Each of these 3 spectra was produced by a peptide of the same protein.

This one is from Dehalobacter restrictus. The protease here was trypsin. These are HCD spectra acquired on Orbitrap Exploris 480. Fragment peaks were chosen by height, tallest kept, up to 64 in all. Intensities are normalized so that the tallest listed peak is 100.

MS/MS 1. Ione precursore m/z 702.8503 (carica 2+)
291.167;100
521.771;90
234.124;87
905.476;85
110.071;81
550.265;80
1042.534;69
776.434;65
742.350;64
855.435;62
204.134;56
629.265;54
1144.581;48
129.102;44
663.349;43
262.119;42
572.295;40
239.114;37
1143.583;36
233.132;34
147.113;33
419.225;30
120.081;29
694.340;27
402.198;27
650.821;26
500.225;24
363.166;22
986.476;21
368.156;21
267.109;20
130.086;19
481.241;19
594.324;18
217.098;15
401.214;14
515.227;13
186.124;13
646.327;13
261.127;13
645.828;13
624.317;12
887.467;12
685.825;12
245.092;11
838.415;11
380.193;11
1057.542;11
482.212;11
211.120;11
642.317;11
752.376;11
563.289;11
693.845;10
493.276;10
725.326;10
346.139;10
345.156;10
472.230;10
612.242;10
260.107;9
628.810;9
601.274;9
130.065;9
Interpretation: NFTHELIMQSGK
Match probability: 0.99
Next best: -
Marked peaks:
  110.071 H immonium
  120.081 F immonium
  129.102 y1-H2O
  130.086 y1-NH3
  147.113 y1
  186.124 y2-H2O
  204.134 y2
  211.120 internal TH-CO
  234.124 a2
  239.114 internal TH
  245.092 b2-NH3
  260.107 internal MQ
  262.119 b2
  267.109 internal HE
  291.167 y3
  345.156 b3-H2O
  346.139 b3-NH3
  363.166 b3
  368.156 internal THE
  380.193 internal HEL
  401.214 y4-H2O
  402.198 y4-NH3
  419.225 y4
  472.230 a4
  481.241 internal THEL
  482.212 b4-H2O
  493.276 internal HELI
  500.225 b4
  515.227 internal FTHE
  521.771 y9^2
  550.265 y5
  563.289 y10-H2O^2
  572.295 y10^2
  601.274 a5
  612.242 b5-NH3
  629.265 b5
  645.828 y11^2
  646.327 y6-NH3
  663.349 y6
  693.845 prec-H2O^2
  694.340 prec-NH3^2
  725.326 b6-NH3
  742.350 b6
  776.434 y7
  838.415 b7-NH3
  855.435 b7
  887.467 y8-H2O
  905.476 y8
  986.476 b8
  1042.534 y9
  1143.583 y10
  1144.581 y10 iso1

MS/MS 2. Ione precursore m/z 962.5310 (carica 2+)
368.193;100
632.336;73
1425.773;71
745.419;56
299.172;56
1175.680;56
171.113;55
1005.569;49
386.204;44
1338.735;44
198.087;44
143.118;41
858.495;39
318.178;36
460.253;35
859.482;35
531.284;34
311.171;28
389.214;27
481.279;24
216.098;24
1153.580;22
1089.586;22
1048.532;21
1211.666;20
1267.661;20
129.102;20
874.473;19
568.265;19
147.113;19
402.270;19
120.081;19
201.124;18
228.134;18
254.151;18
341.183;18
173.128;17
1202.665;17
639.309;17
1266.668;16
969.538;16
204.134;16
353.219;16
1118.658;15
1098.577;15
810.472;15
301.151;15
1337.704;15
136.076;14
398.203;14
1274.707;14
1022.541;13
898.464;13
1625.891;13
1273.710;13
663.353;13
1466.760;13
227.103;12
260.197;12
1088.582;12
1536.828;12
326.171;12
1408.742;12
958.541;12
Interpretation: AVQSISYGLFIITAAANGK
Match probability: 0.99
Next best: -
Marked peaks:
  120.081 F immonium
  129.102 y1-H2O
  136.076 Y immonium
  143.118 a2
  147.113 y1
  171.113 b2
  173.128 internal SI-CO
  198.087 internal QS-H2O
  201.124 internal SI
  204.134 y2
  216.098 internal QS
  228.134 internal VQ
  299.172 b3
  301.151 y3-NH3
  318.178 y3
  368.193 b4-H2O
  386.204 b4
  389.214 y4
  460.253 y5
  481.279 b5-H2O
  531.284 y6
  632.336 y7
  745.419 y8
  1005.569 y10
  1118.658 y11
  1175.680 y12
  1274.707 b12-H2O
  1338.735 y13
  1408.742 y14-NH3
  1425.773 y14
  1625.891 y16

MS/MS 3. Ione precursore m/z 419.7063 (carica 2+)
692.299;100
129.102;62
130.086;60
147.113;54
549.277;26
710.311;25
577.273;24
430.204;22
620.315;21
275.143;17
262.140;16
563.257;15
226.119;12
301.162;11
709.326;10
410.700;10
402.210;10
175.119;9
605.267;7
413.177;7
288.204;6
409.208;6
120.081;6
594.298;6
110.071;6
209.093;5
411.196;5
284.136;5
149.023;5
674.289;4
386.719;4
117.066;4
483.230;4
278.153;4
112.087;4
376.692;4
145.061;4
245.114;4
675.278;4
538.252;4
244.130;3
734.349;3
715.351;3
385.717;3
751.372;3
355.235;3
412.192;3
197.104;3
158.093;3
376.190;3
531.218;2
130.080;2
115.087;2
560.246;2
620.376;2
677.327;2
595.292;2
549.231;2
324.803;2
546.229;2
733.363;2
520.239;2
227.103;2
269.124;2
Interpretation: SGREFDK
Match probability: 0.99
Next best: -
Marked peaks:
  112.087 R-NH3 immonium
  117.066 a2
  120.081 F immonium
  129.102 y1-H2O
  130.086 y1-NH3
  145.061 b2
  147.113 y1
  244.130 y2-H2O
  245.114 y2-NH3
  262.140 y2
  284.136 b3-NH3
  301.162 b3
  376.190 y6^2
  402.210 a4
  409.208 y3
  410.700 prec-H2O^2
  411.196 prec-NH3^2
  412.192 b4-H2O
  413.177 b4-NH3
  430.204 b4
  520.239 y4-H2O
  538.252 y4
  549.277 a5
  560.246 b5-NH3
  577.273 b5
  674.289 b6-H2O
  675.278 b6-NH3
  677.327 y5-NH3
  692.299 b6
  733.363 y6-H2O
  734.349 y6-NH3
  751.372 y6

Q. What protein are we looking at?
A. Flavin reductase (GQ588_09340, A0A857DJ42).

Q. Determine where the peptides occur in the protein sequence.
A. AVQSISYGLFIITAAANGK (73-91), NFTHELIMQSGK (118-129), SGREFDK (150-156).

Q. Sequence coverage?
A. 17% coverage, from 38 of 220 residues.